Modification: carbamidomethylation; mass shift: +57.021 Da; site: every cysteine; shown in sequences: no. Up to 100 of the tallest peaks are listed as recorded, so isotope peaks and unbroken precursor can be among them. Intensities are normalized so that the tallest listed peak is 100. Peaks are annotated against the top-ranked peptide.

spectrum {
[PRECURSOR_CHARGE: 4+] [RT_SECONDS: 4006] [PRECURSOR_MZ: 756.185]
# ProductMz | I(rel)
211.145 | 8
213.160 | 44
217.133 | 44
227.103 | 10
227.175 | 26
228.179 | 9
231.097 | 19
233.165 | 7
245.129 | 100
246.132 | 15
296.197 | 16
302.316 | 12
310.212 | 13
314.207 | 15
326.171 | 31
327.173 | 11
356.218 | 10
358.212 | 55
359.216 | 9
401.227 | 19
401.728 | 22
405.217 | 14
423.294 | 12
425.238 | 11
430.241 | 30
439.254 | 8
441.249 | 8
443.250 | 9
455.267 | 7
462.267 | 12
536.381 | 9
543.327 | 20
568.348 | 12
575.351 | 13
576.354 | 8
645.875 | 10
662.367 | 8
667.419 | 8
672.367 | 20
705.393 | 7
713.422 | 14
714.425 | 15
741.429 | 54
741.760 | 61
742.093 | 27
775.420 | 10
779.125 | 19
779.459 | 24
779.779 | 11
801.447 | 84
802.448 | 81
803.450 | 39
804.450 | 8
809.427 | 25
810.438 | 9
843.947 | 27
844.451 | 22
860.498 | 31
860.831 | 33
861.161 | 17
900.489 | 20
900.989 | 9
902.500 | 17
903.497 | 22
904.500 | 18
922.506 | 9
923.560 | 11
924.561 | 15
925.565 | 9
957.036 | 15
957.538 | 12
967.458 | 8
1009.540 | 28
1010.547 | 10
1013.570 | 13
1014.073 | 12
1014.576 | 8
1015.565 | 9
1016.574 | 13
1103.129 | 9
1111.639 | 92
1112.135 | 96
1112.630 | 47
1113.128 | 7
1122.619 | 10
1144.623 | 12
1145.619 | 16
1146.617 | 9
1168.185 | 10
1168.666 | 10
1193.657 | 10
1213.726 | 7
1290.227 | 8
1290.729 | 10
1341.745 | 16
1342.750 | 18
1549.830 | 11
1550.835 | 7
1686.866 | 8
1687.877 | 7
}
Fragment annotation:
430.241: y4
543.327: y5 +L
672.367: y6 +E
809.427: y7 +H
405.217: y7 2+
922.506: y8 +L
1009.540: y9 +S
1122.619: y10 +I
1193.657: y11 +A
1549.830: y14 +NEL
775.420: y14 2+
1686.866: y15 +H
843.947: y15 2+
900.489: y16 2+ +L
957.036: y17 2+ +L
1013.570: y18 2+ +L
1111.639: y20 2+ +PV
741.429: y20 3+
1168.185: y21 2+ +L
779.125: y21 3+
1290.227: y23 2+ +PF
860.498: y23 3+
903.497: y24 3+ +E
213.160: b2 +VI
314.207: b3 +T
443.250: b4 +E
245.129: y2-NH3
1103.129: y20-NH3 2+
296.197: b3-H2O
425.238: b4-H2O
211.145: LP internal
227.103: EP internal
227.175: LL internal
231.097: TE internal
310.212: LPV internal
358.212: PFL internal
423.294: LPVL internal
455.267: PFLP internal
536.381: PVLLL internal
667.419: PFLPVL internal
228.179: LL internal isotope
246.132: y2-NH3 isotope
359.216: PFL internal isotope
741.760: y20 3+ isotope
742.093: y20 3+ 2nd isotope
779.459: y21 3+ isotope
844.451: y15 2+ isotope
860.831: y23 3+ isotope
861.161: y23 3+ 2nd isotope
900.989: y16 2+ isotope
957.538: y17 2+ isotope
1010.547: y9 isotope
1014.073: y18 2+ isotope
1014.576: y18 2+ 2nd isotope
1112.135: y20 2+ isotope
1112.630: y20 2+ 2nd isotope
1113.128: y20 2+ 3rd isotope
1290.729: y23 2+ isotope
1550.835: y14 isotope
1687.877: y15 isotope
Peptide candidates:
- VITEPFLPVLLLHNELAISLHELPASR (prob. 0.99)
Calculated monoisotopic mass: 3020.7063 Da; Explained intensity: 66%; Neutral mass: 3020.711 Da

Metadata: Sampled organism(s): Giardia duodenalis assemblage B. The sample: strain: WBC6; material: trophozoites; genotype: wild type (untransfected); medium: modified TYI-S-33. The digesting enzyme was trypsin. The mass spectrometer used was Q Exactive HF, with HCD as the fragmentation method.